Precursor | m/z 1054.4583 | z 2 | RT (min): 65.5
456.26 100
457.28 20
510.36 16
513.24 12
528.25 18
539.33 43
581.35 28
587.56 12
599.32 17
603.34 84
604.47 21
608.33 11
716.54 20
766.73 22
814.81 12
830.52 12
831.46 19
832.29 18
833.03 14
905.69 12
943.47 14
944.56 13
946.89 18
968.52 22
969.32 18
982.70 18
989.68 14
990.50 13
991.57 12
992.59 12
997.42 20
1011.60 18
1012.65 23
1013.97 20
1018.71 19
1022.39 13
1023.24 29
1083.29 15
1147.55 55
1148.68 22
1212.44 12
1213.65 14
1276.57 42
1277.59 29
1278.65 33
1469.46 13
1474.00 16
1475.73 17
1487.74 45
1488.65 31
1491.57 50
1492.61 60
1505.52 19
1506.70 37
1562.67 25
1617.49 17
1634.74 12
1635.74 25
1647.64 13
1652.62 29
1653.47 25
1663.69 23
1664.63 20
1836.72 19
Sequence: EDSLTASQEDSDNIM(+15.99)PSPR (prob. 0.99)
Modified residues: oxidation on M15; Calculated monoisotopic mass: 2106.9012 Da; Precursor mass error: +0.4 ppm; Bonds covered: 9 of 18; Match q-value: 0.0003
Peak assignments:
456.26 y4+
603.34 y5+
830.52 y7+
1147.55 y10+
1276.57 y11+
1491.57 y13+
1562.67 y14+
1663.69 y15+
1278.65 b12+
1505.52 b14+
1652.62 b15+
1836.72 b17+
528.25 b5-H2O+
599.32 b6-H2O+
943.47 b9-H2O+
1634.74 b15-H2O+
457.28 y4+ isotope
604.47 y5+ isotope
1148.68 y10+ isotope
1277.59 y11+ isotope
1653.47 b15+ isotope
1664.63 y15+ isotope

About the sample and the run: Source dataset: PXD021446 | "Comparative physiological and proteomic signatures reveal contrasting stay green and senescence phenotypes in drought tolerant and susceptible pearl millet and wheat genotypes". The study's record names Triticum aestivum and [Pennisetum] glaucum subsp. monodii. Proteolysis was carried out with trypsin. Instrument: LTQ Orbitrap Elite, CID. Low-resolution MS/MS; allow 0.5 m/z on fragment masses.